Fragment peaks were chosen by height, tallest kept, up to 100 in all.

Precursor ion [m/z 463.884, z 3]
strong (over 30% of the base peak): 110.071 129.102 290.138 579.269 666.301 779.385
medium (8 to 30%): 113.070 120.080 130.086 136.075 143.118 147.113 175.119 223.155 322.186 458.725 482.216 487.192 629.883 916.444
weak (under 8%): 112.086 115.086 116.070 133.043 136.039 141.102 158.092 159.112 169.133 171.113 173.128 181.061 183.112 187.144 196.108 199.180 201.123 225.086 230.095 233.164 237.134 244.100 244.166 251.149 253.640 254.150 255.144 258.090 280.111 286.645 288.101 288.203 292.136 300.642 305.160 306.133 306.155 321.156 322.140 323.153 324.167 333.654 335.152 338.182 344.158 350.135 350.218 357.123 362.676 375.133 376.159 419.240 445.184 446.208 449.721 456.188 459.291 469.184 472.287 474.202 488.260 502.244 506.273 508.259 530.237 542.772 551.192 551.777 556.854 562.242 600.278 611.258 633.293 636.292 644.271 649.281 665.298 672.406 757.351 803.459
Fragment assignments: {"y1 +R": 175.119, "y2 +F": 322.186, "y3 +C(cam)": 482.216, "y4 +P": 579.269, "y4 2+": 290.138, "y5 +S": 666.301, "y5 2+": 333.654, "y6 +L": 779.385, "y7 +H": 916.444, "y7 2+": 458.725, "y8 2+ +V": 508.259, "y9 2+ +S": 551.777, "b2 +(ac)-NM": 288.101, "b3 +S": 375.133, "b4 +V": 474.202, "b5 +H": 611.258, "b5 2+": 306.133, "b6 2+ +L": 362.676, "y1-NH3": 158.092, "y2-NH3": 305.160, "y4-NH3": 562.242, "y5-NH3": 649.281, "y7-H2O 2+": 449.721, "y9-H2O 2+": 542.772, "b3-H2O": 357.123, "b4-H2O": 456.188, "b8-NH3 2+": 446.208, "int(LS-CO)": 173.128, "int(LS-H2O)": 183.112, "int(LS)": 201.123, "int(HL-CO)": 223.155, "int(PC(cam)-CO)": 230.095, "int(VH)": 237.134, "int(HL)": 251.149, "int(PC(cam))": 258.090, "int(SVH-H2O)": 306.155, "int(SVH)": 324.167, "int(HLS)": 338.182, "int(VHL)": 350.218, "Imm-H": 110.071, "Imm-R-NH3": 112.086, "Imm-F": 120.080, "Imm-C(cam)": 133.043}
Peptide matches:
1. (ac)-NMSVHLSPC(cam)FR | almost certain, 99%
Mods: acetylation on the N-terminus and carbamidomethylation on C9; Elemental formula: C59H92N18O17S2; Share of listed intensity explained: 62%; Protein's organism: Homo sapiens; Neutral mass: 1388.630 Da; Residues whose order the peaks leave open: N1-M2

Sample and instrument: Sampled organism(s): Homo sapiens. The sample: clinical group: histologically normal; time: adult; material: CD8+ T cells; extract: SDS-PAGE gel protein fractionation; method: gel fractionation, LTQ Orbitrap Elite; fraction: 21. Protease: trypsin. Fragmentation = HCD.